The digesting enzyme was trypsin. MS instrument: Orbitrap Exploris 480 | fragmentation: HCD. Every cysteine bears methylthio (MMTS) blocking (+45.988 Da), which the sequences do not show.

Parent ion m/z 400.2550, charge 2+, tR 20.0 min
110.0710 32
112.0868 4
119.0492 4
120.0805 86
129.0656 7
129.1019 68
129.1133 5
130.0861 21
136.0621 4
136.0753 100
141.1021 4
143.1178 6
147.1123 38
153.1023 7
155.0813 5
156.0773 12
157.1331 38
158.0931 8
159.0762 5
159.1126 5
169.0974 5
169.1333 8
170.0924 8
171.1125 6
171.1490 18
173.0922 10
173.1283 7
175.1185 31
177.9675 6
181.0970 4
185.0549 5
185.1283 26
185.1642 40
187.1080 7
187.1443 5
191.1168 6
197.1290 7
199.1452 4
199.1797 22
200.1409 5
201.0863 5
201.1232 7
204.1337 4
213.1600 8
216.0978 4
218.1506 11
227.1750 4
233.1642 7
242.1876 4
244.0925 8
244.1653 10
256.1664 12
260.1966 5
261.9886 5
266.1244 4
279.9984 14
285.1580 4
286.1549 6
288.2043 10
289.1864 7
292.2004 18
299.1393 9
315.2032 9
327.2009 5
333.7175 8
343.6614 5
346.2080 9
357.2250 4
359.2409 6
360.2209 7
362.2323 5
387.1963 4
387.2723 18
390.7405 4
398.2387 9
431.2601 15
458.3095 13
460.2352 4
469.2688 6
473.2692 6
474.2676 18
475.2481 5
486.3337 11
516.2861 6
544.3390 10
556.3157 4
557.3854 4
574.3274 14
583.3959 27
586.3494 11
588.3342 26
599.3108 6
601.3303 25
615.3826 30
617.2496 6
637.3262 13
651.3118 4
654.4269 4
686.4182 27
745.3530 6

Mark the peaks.
y1: 147.1123
y2: 218.1506
y3: 289.1864
y4: 360.2209
y5: 431.2601
y6: 544.3390
y7: 615.3826
y8: 686.4182
b2: 185.1283
b3: 256.1664
y1-H2O: 129.1019
y1-NH3: 130.0861
y2-H2O: 200.1409
y2-NH3: 201.1232
a2: 157.1331

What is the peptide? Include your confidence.
LAALAAAAK (confidence 99%)

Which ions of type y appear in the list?
y1, y2, y3, y4, y5, y6, y7 and y8.